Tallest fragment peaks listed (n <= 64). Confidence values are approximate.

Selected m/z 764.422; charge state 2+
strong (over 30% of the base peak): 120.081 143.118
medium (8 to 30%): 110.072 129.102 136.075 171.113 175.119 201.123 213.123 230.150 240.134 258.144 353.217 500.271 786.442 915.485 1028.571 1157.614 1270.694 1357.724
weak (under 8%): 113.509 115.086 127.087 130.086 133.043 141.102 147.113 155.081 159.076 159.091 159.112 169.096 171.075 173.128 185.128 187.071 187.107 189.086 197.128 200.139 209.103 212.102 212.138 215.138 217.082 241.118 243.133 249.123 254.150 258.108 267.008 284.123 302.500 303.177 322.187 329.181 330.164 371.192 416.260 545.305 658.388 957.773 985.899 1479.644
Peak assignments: 143.118 -> a(1)+; 171.113 -> b(1)+; 173.128 -> int SL-CO; 175.119 -> y(1)+; 201.123 -> int SL; 215.138 -> int LE-CO; 230.150 -> a(2)+; 240.134 -> b(2)-H2O+; 243.133 -> int LE; 258.108 -> int EQ; 258.144 -> b(2)+; 303.177 -> y(2)+; 330.164 -> int SLE; 353.217 -> b(3)-H2O+; 371.192 -> int IEQ; 416.260 -> y(3)+; 500.271 -> b(4)+; 545.305 -> y(4)+; 658.388 -> y(5)+; 786.442 -> y(6)+; 915.485 -> y(7)+; 1028.571 -> y(8)+; 1157.614 -> y(9)+; 1270.694 -> y(10)+; 1357.724 -> y(11)+
Interpretation: [+57.0215]-LSLEIEQLELQR
Conf.: 85%
PTMs: carbamidomethylation on the N-terminus; Elemental formula: C66H114N18O23; Intensity explained: 57%; Backbone bonds with an ion: 11 of 11; Neutral mass: 1526.829 Da; Order not shown by the fragments: none

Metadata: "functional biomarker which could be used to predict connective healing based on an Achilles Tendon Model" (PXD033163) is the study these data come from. Species: Homo sapiens. Experimental condition: material: Achilles tendon biopsy; clinical group: acute Achilles tendon rupture; method: C18 nanoLC, Q Exactive HF, data-dependent HCD. Peptides were produced with trypsin as the protease. Note that fragmentation was by HCD.